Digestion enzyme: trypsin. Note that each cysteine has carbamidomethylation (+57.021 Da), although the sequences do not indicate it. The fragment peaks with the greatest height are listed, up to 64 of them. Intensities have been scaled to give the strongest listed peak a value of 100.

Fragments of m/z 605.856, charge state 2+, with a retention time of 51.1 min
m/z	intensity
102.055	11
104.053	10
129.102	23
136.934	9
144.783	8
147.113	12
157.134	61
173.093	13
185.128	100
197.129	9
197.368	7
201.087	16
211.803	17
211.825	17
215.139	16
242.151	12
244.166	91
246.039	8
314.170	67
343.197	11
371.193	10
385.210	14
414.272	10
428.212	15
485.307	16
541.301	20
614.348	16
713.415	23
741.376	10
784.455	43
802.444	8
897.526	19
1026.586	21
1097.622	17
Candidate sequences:
1. IAELAVEAGIPK	99%
PTMs: none
Backbone bonds with an ion: 10 of 11
Neutral mass: 1209.697 Da
Residues the ladder does not order: G9-I10
Ions assigned:
102.055	11	Imm-E
104.053	10	unknown
129.102	23	y1-18
136.934	9	unknown
144.783	8	unknown
147.113	12	y1
157.134	61	a2
173.093	13	int AE-28
185.128	100	b2
197.129	9	unknown
197.368	7	unknown
201.087	16	int AE
211.803	17	unknown
211.825	17	unknown
215.139	16	unknown
242.151	12	int AGI
244.166	91	y2
246.039	8	unknown
314.170	67	b3
343.197	11	unknown
371.193	10	int AVEA
385.210	14	int AELA
414.272	10	y4
428.212	15	unknown
485.307	16	y5
541.301	20	unknown
614.348	16	y6
713.415	23	y7
741.376	10	unknown
784.455	43	y8
802.444	8	unknown
897.526	19	y9
1026.586	21	y10
1097.622	17	y11